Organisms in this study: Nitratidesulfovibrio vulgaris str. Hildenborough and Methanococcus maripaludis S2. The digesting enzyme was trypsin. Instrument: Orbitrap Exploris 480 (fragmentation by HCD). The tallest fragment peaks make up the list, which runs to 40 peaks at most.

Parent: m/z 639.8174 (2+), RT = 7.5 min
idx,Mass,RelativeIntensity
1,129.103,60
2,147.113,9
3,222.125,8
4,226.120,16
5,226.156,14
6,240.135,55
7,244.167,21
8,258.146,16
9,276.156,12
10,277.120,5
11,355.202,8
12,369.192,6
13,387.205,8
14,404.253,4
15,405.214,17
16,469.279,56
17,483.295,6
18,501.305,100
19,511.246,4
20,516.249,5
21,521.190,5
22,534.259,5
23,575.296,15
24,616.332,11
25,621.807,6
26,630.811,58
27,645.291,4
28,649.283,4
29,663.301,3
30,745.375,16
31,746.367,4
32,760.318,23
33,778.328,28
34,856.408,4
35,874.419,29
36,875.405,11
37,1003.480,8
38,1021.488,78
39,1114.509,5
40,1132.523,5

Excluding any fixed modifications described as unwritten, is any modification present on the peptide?
The answer is no.

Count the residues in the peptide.
Number of residues: 10.

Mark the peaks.
* 147.113 = y1 +K
* 276.156 = y2 +E
* 404.253 = y3 +K
* 501.305 = y4 +P
* 616.332 = y5 +D
* 745.375 = y6 +E
* 874.419 = y7 +E
* 1021.488 = y8 +F
* 511.246 = y8(2+)
* 575.296 = y9(2+) +K
* 258.146 = b2 +EK
* 405.214 = b3 +F
* 534.259 = b4 +E
* 663.301 = b5 +E
* 778.328 = b6 +D
* 1003.480 = b8 +PK
* 1132.523 = b9 +E
* 129.103 = y1-H2O
* 483.295 = y4-H2O
* 856.408 = y7-H2O
* 240.135 = b2-H2O
* 387.205 = b3-H2O
* 516.249 = b4-H2O
* 645.291 = b5-H2O
* 760.318 = b6-H2O
* 1114.509 = b9-H2O
* 630.811 = precursor-H2O(2+)
* 226.156 = int PK
* 277.120 = int FE
* 355.202 = int PKE
* 521.190 = int FEED

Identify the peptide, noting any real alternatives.
EKFEEDPKEK
Confidence: almost certain